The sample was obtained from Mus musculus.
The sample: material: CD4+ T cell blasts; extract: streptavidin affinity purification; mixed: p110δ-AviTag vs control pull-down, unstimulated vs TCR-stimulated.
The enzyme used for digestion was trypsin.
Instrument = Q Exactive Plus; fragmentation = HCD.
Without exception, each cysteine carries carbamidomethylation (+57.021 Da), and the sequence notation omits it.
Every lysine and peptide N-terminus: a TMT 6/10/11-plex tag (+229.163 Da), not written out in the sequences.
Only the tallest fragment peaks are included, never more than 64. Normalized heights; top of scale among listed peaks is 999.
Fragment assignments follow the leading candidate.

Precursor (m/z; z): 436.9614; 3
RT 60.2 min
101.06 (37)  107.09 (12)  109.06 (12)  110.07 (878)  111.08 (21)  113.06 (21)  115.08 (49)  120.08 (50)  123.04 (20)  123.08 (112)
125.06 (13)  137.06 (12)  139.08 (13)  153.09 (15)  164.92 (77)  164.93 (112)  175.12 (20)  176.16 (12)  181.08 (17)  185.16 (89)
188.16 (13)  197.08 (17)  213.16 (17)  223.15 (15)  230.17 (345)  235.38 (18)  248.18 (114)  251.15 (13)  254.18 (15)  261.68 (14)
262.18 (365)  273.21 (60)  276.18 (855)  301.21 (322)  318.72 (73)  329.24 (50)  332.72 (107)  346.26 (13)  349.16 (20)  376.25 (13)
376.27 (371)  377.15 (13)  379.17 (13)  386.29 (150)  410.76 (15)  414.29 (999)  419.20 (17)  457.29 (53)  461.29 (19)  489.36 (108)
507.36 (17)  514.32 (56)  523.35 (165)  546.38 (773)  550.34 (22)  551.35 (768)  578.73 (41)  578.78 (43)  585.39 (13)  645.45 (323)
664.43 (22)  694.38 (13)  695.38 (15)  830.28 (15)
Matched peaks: 376.27 -> y1 +K; 489.36 -> y2 +L; 546.38 -> y3 +G; 645.45 -> y4 +V; 301.21 -> b1 +A; 414.29 -> b2 +L; 551.35 -> b3 +H; 276.18 -> b3²⁺; 664.43 -> b4 +L; 332.72 -> b4²⁺; 410.76 -> b6²⁺ +VG; 273.21 -> a1; 386.29 -> a2; 523.35 -> a3; 185.16 -> internal LV-CO; 213.16 -> internal LV; 223.15 -> internal LH-CO; 251.15 -> internal LH; 110.07 -> imm. H; 230.17 -> whole tag
Suggested sequence: ALHLVGLK
Probability correct: 99%
Other possibilities: none in contention
PTMs: only the fixed ones | Formula: C56[13C]8H111N13[15N]2O13 | Theoretical neutral mass: 1307.8695 Da | Precursor mass error: -5.4 ppm | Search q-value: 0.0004 | Measured neutral mass: 1307.862 Da